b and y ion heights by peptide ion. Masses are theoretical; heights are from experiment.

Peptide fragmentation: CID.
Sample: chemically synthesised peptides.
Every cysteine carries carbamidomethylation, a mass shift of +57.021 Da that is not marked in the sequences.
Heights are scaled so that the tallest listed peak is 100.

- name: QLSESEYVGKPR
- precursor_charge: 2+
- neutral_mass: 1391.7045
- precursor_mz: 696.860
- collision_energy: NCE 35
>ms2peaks
{272.172, 41.7} "y2"
{400.267, 16.7} "y3"
{457.288, 58.3} "y4"
{458.225, 16.7} "b4"
{556.357, 25.0} "y5"
{576.288, 25.0} "y10++"
{609.804, 91.7} "b11++"
{632.830, 50.0} "y11++"
{674.299, 100.0} "b6"
{719.420, 25.0} "y6"
{848.462, 16.7} "y7"
{935.495, 16.7} "y8"
{936.431, 25.0} "b8"
{993.452, 8.3} "b9"
{1064.537, 8.3} "y9"
{1121.547, 8.3} "b10"
{1151.569, 25.0} "y10"

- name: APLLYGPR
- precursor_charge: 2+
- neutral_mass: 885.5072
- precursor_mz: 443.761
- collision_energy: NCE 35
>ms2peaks
{169.097, 14.0} "b2"
{175.119, 1.0} "y1"
{272.172, 6.0} "y2"
{282.181, 21.0} "b3"
{329.193, 49.0} "y3"
{359.716, 9.0} "y6++"
{395.265, 39.0} "b4"
{408.242, 100.0} "y7++"
{492.257, 98.0} "y4"
{558.329, 23.0} "b5"
{605.341, 47.0} "y5"
{615.350, 4.0} "b6"
{718.425, 41.0} "y6"
{815.477, 2.0} "y7"

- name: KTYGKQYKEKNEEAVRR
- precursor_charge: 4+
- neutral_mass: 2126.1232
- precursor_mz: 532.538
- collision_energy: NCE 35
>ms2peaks
{251.166, 3.0} "y4++"
{315.688, 4.0} "y5++"
{501.326, 6.0} "y4"
{566.621, 7.0} "b14+++"
{578.980, 12.0} "y14+++"
{627.846, 3.0} "b10++"
{630.368, 4.0} "y5"
{633.334, 33.0} "y15+++"
{651.678, 2.0} "b16+++"
{667.017, 100.0} "y16+++"
{711.378, 3.0} "y11++"
{749.388, 3.0} "b12++"
{775.408, 3.0} "y12++"
{813.910, 2.0} "b13++"
{867.966, 5.0} "y14++"
{869.452, 2.0} "b7"

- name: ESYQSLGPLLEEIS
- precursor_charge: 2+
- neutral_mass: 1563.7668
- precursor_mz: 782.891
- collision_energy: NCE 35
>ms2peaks
{477.219, 3.0} "y4"
{508.204, 6.0} "b4"
{590.303, 3.0} "y5"
{595.236, 3.0} "b5"
{708.320, 57.0} "b6"
{765.341, 10.0} "b7"
{800.440, 8.0} "y7"
{857.461, 100.0} "y8"
{970.546, 6.0} "y9"
{975.478, 4.0} "b9"
{1057.578, 16.0} "y10"
{1088.562, 10.0} "b10"
{1185.636, 1.0} "y11"
{1217.605, 3.0} "b11"
{1346.647, 7.0} "b12"

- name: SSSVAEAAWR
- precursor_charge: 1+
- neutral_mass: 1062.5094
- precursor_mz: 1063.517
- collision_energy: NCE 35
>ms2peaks
{361.172, 7.0} "b4"
{432.209, 5.0} "b5"
{503.272, 100.0} "y4"
{561.251, 4.0} "b6"
{632.289, 10.0} "b7"
{703.326, 19.0} "b8"
{802.421, 20.0} "y7"
{889.405, 26.0} "b9"
{976.485, 6.0} "y9"

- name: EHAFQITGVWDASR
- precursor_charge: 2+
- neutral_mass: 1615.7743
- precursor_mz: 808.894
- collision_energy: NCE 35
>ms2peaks
{262.151, 3.4} "y2"
{267.109, 10.3} "b2"
{333.188, 12.1} "y3"
{338.146, 13.8} "b3"
{448.215, 12.1} "y4"
{485.214, 8.6} "b4"
{613.273, 13.8} "b5"
{634.294, 50.0} "y5"
{726.357, 32.8} "b6"
{733.363, 10.3} "y6"
{744.373, 13.8} "y13++"
{790.384, 86.2} "y7"
{827.405, 10.3} "b7"
{884.426, 3.4} "b8"
{891.432, 100.0} "y8"
{983.495, 24.1} "b9"
{1004.516, 60.4} "y9"
{1132.575, 43.1} "y10"
{1169.574, 6.9} "b10"
{1279.643, 43.1} "y11"
{1284.601, 8.6} "b11"
{1350.680, 48.3} "y12"
{1355.638, 3.4} "b12"
{1442.670, 3.4} "b13"

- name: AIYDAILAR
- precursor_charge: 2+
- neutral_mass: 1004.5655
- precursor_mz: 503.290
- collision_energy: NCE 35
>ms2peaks
{175.119, 4.0} "y1"
{185.128, 23.0} "b2"
{246.156, 22.0} "y2"
{348.192, 7.0} "b3"
{359.240, 27.0} "y3"
{411.229, 30.0} "y7++"
{463.219, 9.0} "b4"
{467.771, 3.0} "y8++"
{472.324, 24.0} "y4"
{534.256, 14.0} "b5"
{543.361, 14.0} "y5"
{647.340, 20.0} "b6"
{658.388, 23.0} "y6"
{760.424, 19.0} "b7"
{821.452, 100.0} "y7"
{831.461, 7.0} "b8"

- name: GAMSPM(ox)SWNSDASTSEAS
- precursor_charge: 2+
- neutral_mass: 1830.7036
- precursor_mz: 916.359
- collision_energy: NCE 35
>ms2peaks
{347.138, 21.0} "b4"
{393.162, 9.0} "y4"
{494.209, 3.0} "y5"
{581.241, 15.0} "y6"
{591.227, 17.0} "b6"
{652.278, 12.0} "y7"
{678.259, 11.0} "b7"
{767.305, 10.0} "y8"
{854.337, 44.0} "y9"
{864.338, 100.0} "b8"
{968.380, 25.0} "y10"
{978.381, 18.0} "b9"
{1065.413, 11.0} "b10"
{1154.460, 7.0} "y11"
{1180.440, 15.0} "b11"
{1241.492, 9.0} "y12"
{1251.477, 52.0} "b12"
{1338.509, 27.0} "b13"
{1439.557, 25.0} "b14"
{1485.580, 33.0} "y14"
{1526.589, 5.0} "b15"
{1655.631, 13.0} "b16"

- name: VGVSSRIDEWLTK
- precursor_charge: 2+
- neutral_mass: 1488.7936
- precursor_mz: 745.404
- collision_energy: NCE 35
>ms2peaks
{248.160, 19.0} "y2"
{256.166, 1.0} "b3"
{343.198, 3.0} "b4"
{361.245, 14.0} "y3"
{472.246, 2.0} "b9++"
{530.793, 12.0} "y8++"
{547.324, 44.0} "y4"
{565.285, 9.0} "b10++"
{574.309, 5.0} "y9++"
{586.331, 10.0} "b6"
{617.825, 7.0} "y10++"
{621.828, 8.0} "b11++"
{667.359, 12.0} "y11++"
{672.351, 20.0} "b12++"
{676.366, 55.0} "y5"
{695.870, 15.0} "y12++"
{699.415, 11.0} "b7"
{791.393, 6.0} "y6"
{814.442, 87.0} "b8"
{904.477, 8.0} "y7"
{943.484, 100.0} "b9"
{1060.579, 2.0} "y8"
{1129.564, 48.0} "b10"
{1147.611, 4.0} "y9"
{1234.643, 5.0} "y10"
{1242.648, 91.0} "b11"
{1343.695, 26.0} "b12"

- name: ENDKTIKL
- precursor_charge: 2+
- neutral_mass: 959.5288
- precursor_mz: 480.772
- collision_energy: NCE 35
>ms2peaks
{260.197, 36.4} "y2"
{359.120, 9.1} "b3"
{415.224, 100.0} "b7++"
{416.250, 45.5} "y7++"
{474.329, 9.1} "y4"
{602.424, 9.1} "y5"
{701.346, 27.3} "b6"
{717.451, 27.3} "y6"
{829.441, 18.2} "b7"

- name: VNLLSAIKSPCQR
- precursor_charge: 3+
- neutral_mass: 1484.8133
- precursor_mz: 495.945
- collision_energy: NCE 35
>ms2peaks
{175.119, 2.0} "y1"
{214.119, 22.0} "b2"
{280.634, 3.0} "y4++"
{324.150, 3.0} "y5++"
{327.203, 17.0} "b3"
{388.198, 5.0} "y6++"
{420.271, 1.0} "b8++"
{440.287, 10.0} "b4"
{444.740, 12.0} "y7++"
{463.208, 4.0} "y3"
{480.258, 17.0} "y8++"
{523.774, 86.0} "y9++"
{527.319, 2.0} "b5"
{560.261, 4.0} "y4"
{580.316, 62.0} "y10++"
{598.356, 2.0} "b6"
{636.858, 100.0} "y11++"
{647.293, 5.0} "y5"
{693.880, 18.0} "y12++"
{711.440, 2.0} "b7"

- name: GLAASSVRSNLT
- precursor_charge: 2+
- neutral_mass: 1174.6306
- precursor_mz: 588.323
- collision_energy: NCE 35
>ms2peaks
{233.150, 2.0} "y2"
{242.150, 6.0} "b3"
{313.187, 7.0} "b4"
{400.219, 4.0} "b5"
{434.225, 3.0} "y4"
{467.751, 2.0} "y9++"
{472.251, 29.0} "b10++"
{487.251, 3.0} "b6"
{503.270, 5.0} "y10++"
{528.793, 100.0} "b11++"
{559.812, 2.0} "y11++"
{689.394, 12.0} "y6"
{742.421, 12.0} "b8"
{776.426, 20.0} "y7"
{829.453, 4.0} "b9"
{863.458, 34.0} "y8"
{934.495, 9.0} "y9"
{943.496, 15.0} "b10"
{1005.532, 2.0} "y10"
{1056.580, 3.0} "b11"

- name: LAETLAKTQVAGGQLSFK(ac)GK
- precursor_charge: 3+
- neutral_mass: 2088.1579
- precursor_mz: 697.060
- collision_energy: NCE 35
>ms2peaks
{204.134, 4.0} "y2"
{314.171, 7.0} "b3"
{361.216, 2.0} "y6++"
{374.240, 10.0} "y3"
{415.219, 12.0} "b4"
{425.245, 4.0} "y7++"
{453.756, 8.0} "y8++"
{478.774, 3.0} "b9++"
{482.267, 11.0} "y9++"
{517.785, 16.0} "y10++"
{521.308, 30.0} "y4"
{528.303, 32.0} "b5"
{563.827, 23.0} "b11++"
{567.319, 14.0} "y11++"
{592.338, 11.0} "b12++"
{599.340, 18.0} "b6"
{608.340, 82.0} "y5"
{620.848, 13.0} "b13++"
{631.349, 5.0} "y12++"
{681.872, 10.0} "y13++"
{684.878, 77.0} "b14++"
{721.424, 41.0} "y6"
{727.435, 10.0} "b7"
{741.420, 69.0} "b15++"
{745.920, 12.0} "y14++"
{781.438, 54.0} "y15++"
{784.936, 39.0} "b16++"
{828.483, 4.0} "b8"
{837.981, 13.0} "y16++"
{849.483, 22.0} "y7"
{858.470, 15.0} "b17++"
{888.504, 66.0} "y17++"
{906.504, 100.0} "y8"
{943.523, 68.0} "b18++"
{953.026, 35.0} "y18++"
{956.541, 12.0} "b9"
{963.526, 52.0} "y9"
{972.033, 18.0} "b19++"
{988.544, 7.0} "y19++"
{1034.563, 16.0} "y10"
{1055.609, 17.0} "b10"
{1126.647, 14.0} "b11"
{1133.631, 9.0} "y11"
{1183.668, 6.0} "b12"
{1240.690, 3.0} "b13"

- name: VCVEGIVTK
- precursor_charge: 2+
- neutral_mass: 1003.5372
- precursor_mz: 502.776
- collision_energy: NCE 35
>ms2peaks
{248.160, 4.0} "y2"
{260.106, 39.0} "b2"
{347.229, 9.0} "y3"
{359.175, 12.0} "b3"
{453.242, 26.0} "y8++"
{460.313, 2.0} "y4"
{488.217, 7.0} "b4"
{517.334, 13.0} "y5"
{646.377, 36.0} "y6"
{658.323, 4.0} "b6"
{745.445, 100.0} "y7"
{757.391, 2.0} "b7"
{858.439, 1.0} "b8"
{905.476, 7.0} "y8"